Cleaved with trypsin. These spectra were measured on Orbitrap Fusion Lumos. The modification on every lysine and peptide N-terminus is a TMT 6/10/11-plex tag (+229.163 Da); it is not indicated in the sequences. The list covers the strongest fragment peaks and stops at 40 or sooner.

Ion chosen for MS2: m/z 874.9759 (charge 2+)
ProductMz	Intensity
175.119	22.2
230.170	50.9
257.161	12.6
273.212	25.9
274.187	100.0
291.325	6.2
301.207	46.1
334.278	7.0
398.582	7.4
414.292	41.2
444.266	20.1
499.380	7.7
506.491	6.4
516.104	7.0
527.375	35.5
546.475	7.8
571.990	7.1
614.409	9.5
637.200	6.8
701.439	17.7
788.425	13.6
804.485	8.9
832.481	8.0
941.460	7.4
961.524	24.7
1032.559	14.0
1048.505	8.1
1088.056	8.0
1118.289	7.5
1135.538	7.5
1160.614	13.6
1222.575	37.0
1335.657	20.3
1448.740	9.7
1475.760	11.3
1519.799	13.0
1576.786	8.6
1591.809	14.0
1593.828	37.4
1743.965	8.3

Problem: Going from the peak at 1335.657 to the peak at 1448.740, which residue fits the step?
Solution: Observed 113.083, residue mass 113.084, matched to leucine or isoleucine (L/I).

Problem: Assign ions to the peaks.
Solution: y1 +R = 175.119; y2 +V = 274.187; y7 = 788.425; y9 +ME = 1048.505; y10 +S = 1135.538; y11 +S = 1222.575; y12 +I = 1335.657; y13 +L = 1448.740; b1 +A = 301.207; b2 +L = 414.292; b3 +I = 527.375; b4 +S = 614.409; b5 +S = 701.439; b6 +M = 832.481; b7 +E = 961.524; b8 +A = 1032.559; b9 +Q = 1160.614; b12 +LSD = 1475.760; y2-NH3 = 257.161; a1 = 273.212; a3 = 499.380; a6 = 804.485; tag ion = 230.170

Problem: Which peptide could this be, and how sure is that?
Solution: ALISSMEAQLSDVR, 99%